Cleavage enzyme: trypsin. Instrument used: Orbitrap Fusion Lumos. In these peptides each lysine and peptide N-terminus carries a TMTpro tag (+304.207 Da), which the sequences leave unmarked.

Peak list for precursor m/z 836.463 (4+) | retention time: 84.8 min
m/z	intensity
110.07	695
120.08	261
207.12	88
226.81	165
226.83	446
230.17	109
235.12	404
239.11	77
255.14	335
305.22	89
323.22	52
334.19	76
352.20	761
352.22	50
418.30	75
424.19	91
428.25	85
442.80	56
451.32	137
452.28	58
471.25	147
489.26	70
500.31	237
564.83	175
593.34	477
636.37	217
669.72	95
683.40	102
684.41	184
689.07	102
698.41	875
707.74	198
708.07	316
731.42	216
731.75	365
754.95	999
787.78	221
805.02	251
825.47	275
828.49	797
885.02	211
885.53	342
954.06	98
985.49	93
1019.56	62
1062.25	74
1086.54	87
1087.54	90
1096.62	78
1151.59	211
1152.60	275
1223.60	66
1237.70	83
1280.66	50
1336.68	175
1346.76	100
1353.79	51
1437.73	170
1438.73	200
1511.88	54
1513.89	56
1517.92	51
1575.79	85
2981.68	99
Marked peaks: 110.07 imm. H; 120.08 imm. F; 207.12 int HP-CO; 235.12 int HP; 239.11 int HT; 255.14 y2; 305.22 intact tag; 334.19 y3-H2O; 352.20 y3; 442.80 b2++; 452.28 b1; 471.25 y4-H2O; 489.26 y4; 500.31 b3++; 564.83 b4++; 593.34 b5++; 669.72 b12+++; 698.41 b7++; 707.74 b14+++; 708.07 b14+++ iso1; 731.42 b15+++; 731.75 b15+++ iso1; 754.95 b8++; 828.49 b9++; 885.02 b10++; 885.53 b10++ iso1; 1096.62 b15++; 1151.59 y10; 1152.60 y10 iso1; 1336.68 y13; 1437.73 y14; 1438.73 y14 iso1
Top candidate: FKDEGPILFIHTGGAPALFAYHPHV
Chance of being right: 0.99
Mods: only the fixed ones
Intensity explained: 72%
Backbone bonds with an ion: 16 of 24
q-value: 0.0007
Precursor neutral mass: 3341.823 Da
Order not fixed by the main ion series: P6-I7, P16-Y21, H24-V25